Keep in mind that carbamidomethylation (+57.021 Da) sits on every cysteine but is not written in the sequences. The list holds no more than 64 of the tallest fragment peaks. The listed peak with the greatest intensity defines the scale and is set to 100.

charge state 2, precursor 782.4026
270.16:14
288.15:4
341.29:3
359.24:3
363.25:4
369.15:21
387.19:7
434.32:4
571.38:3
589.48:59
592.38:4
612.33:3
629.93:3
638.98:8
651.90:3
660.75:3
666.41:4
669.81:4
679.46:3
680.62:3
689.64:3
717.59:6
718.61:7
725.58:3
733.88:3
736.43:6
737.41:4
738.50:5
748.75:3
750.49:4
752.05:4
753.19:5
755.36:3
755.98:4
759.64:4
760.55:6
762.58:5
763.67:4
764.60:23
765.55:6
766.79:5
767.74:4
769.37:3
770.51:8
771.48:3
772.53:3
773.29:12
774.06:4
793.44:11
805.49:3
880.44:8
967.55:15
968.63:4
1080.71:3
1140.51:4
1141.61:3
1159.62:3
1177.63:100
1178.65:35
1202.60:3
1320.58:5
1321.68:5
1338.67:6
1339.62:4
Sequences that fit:
#1 SVTVPISSGGSSAASTR (confidence 99%)
Molecular formula: C63H110N20O26; Calculated monoisotopic mass: 1562.7900 Da; Precursor error: +0.4 ppm; Intensity explained: 64%; Backbone bonds with an ion: 11 of 16; Precursor neutral mass: 1562.791 Da
Marked peaks:
1177.63,y13
589.48,y13^2
1178.65,y13+i
369.15,b4-H2O or y8^2
967.55,y11
270.16,b3-H2O
773.29,p-H2O^2
793.44,y9
638.98,y14^2
880.44,y10
387.19,b4
736.43,y8
592.38,y6
288.15,b3
434.32,y4
666.41,b7-H2O
968.63,y11+i
363.25,y3
1080.71,y12
1159.62,y13-H2O
679.46,y7
771.48,b8
359.24,a4

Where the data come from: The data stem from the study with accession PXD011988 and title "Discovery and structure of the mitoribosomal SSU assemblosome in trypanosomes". The material is from Trypanosoma brucei brucei TREU927. Recorded for this sample: strain: TREU927; material: affinity-purified mitoribosomal small subunit assembly intermediate. Protein cleavage by trypsin. The data come from LTQ Orbitrap Elite. Fragment tolerance: 0.5 m/z.